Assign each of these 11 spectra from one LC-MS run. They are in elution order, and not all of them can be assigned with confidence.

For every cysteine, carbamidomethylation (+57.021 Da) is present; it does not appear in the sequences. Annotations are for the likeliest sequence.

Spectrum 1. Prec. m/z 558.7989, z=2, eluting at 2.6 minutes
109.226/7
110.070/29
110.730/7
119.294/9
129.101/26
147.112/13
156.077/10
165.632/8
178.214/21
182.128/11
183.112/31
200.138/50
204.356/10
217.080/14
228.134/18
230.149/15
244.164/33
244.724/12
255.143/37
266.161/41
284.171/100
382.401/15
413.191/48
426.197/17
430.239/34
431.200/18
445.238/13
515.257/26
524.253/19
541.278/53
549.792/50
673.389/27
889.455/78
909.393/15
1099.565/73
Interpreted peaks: none made
ID: unassigned
Observed mass: 1115.583 Da

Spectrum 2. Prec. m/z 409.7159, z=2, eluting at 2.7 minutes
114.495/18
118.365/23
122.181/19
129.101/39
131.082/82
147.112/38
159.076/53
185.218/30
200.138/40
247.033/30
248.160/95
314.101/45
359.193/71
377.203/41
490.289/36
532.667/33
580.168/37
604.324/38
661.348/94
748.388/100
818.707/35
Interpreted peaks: none made
ID: unassigned
Observed mass: 817.417 Da

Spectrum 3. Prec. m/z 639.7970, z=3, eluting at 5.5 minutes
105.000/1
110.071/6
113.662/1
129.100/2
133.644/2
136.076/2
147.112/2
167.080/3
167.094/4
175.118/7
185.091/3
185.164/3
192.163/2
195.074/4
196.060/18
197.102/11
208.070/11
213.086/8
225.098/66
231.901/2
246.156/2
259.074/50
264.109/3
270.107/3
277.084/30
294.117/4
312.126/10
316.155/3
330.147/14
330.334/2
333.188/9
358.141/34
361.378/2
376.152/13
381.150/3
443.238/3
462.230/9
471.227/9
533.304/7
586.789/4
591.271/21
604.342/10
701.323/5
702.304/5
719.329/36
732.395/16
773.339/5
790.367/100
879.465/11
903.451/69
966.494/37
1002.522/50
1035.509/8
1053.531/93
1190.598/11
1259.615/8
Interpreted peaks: none made
ID: no peptide assigned
Observed mass: 1916.369 Da

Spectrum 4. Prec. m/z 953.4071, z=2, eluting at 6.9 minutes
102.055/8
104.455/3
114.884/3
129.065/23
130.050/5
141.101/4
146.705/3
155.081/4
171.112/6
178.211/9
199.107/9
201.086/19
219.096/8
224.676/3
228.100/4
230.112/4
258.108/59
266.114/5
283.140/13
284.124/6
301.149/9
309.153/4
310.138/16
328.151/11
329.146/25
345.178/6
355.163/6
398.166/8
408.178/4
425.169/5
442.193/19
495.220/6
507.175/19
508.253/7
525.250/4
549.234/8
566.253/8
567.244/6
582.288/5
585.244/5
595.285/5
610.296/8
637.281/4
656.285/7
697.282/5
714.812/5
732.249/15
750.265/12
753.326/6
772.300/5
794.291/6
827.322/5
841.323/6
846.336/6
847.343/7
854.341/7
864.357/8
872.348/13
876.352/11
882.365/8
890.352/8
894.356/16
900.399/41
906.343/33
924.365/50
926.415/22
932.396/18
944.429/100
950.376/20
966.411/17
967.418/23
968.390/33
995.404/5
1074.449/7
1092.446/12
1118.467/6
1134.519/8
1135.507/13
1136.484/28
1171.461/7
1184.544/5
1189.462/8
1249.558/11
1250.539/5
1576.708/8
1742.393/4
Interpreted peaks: none made
ID: no confident match
Observed mass: 1904.800 Da

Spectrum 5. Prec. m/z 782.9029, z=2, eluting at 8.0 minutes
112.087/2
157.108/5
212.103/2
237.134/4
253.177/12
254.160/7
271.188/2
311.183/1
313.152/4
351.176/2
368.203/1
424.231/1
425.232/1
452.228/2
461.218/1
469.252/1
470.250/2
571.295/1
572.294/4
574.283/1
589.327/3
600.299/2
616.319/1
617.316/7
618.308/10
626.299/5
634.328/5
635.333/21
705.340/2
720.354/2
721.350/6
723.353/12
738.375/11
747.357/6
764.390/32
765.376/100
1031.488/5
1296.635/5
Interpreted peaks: none made
ID: no confident match
Observed mass: 1563.791 Da

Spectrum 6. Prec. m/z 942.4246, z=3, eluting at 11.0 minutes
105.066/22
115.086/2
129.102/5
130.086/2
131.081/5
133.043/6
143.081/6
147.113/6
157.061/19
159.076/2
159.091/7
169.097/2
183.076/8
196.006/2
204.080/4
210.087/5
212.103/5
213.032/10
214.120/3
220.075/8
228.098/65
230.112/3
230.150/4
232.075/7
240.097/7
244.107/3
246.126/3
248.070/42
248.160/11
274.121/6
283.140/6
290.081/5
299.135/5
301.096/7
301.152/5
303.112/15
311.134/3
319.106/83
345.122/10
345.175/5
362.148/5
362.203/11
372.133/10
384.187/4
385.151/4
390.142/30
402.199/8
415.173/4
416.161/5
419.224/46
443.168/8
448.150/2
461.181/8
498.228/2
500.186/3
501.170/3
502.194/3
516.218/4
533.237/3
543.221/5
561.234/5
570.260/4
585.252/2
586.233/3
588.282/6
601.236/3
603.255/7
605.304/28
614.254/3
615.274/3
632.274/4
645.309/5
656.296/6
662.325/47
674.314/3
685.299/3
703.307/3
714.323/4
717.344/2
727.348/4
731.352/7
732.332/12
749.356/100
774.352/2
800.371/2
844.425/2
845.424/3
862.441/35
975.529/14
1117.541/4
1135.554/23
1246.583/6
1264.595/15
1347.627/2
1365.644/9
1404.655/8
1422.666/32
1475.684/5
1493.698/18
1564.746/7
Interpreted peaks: none made
ID: not identified
Observed mass: 2824.252 Da

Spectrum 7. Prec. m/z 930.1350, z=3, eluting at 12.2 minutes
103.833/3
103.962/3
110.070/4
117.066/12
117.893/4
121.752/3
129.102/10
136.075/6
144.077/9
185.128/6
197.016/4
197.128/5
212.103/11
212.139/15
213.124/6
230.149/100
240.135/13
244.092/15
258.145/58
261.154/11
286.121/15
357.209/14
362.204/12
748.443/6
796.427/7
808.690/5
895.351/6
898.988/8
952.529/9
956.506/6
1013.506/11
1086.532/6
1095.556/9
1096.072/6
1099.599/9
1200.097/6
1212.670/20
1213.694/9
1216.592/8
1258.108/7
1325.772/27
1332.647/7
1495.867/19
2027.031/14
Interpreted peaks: none made
ID: unidentified
Observed mass: 2787.383 Da

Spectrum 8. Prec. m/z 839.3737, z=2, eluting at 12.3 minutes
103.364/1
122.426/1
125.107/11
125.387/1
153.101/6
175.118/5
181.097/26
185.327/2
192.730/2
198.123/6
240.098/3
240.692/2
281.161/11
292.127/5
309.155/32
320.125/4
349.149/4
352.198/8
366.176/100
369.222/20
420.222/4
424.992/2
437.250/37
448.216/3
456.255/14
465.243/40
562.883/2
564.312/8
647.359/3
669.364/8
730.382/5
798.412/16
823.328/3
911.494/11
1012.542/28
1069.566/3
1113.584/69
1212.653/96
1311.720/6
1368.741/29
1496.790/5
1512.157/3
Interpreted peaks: none made
ID: no peptide assigned
Observed mass: 1676.733 Da

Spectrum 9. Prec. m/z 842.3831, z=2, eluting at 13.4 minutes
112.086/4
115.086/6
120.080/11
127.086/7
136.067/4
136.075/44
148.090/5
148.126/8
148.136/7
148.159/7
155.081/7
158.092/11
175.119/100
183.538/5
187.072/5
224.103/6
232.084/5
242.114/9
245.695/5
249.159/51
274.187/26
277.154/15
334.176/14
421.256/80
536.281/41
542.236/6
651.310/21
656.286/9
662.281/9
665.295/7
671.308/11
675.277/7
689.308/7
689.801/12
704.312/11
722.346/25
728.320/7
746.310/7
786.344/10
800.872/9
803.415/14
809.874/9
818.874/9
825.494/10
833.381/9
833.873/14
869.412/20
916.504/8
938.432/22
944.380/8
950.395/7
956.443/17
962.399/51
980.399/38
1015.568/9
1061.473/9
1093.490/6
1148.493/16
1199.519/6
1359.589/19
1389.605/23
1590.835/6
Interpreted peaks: none made
ID: unknown
Observed mass: 1682.752 Da

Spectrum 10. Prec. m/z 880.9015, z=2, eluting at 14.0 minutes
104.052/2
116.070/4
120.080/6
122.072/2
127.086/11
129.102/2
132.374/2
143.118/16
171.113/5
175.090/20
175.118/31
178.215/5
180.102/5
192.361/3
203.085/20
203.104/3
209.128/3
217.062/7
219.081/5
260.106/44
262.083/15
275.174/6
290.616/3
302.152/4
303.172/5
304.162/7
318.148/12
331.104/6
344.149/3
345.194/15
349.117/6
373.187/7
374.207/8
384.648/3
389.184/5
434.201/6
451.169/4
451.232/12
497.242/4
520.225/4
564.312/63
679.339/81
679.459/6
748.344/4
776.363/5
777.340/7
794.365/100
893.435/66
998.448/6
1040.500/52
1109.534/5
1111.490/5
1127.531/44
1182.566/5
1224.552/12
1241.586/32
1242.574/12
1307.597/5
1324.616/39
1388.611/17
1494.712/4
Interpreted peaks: none made
ID: no reliable match
Observed mass: 1759.788 Da

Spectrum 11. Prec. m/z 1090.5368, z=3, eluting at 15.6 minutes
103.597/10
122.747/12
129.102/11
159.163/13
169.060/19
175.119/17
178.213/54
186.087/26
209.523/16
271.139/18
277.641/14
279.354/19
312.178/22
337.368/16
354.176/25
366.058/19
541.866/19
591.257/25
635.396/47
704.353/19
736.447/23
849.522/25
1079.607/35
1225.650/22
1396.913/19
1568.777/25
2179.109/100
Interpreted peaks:
175.119  y1
312.178  y2
635.396  y5
736.447  y6
186.087  b2
169.060  b2-NH3
591.257  internal PFSCV
ID: GQGGVPFSCVIVDEAGQSCEIETLTPLIHR - possible
Observed mass: 3268.589 Da

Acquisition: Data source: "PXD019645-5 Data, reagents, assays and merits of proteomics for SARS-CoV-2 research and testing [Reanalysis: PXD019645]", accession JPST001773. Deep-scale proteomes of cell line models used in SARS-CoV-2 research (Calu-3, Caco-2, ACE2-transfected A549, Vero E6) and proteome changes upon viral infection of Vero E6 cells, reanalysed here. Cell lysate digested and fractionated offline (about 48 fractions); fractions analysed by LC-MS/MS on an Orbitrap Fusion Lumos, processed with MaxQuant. The digestion used trypsin. Instrument | Orbitrap Fusion Lumos.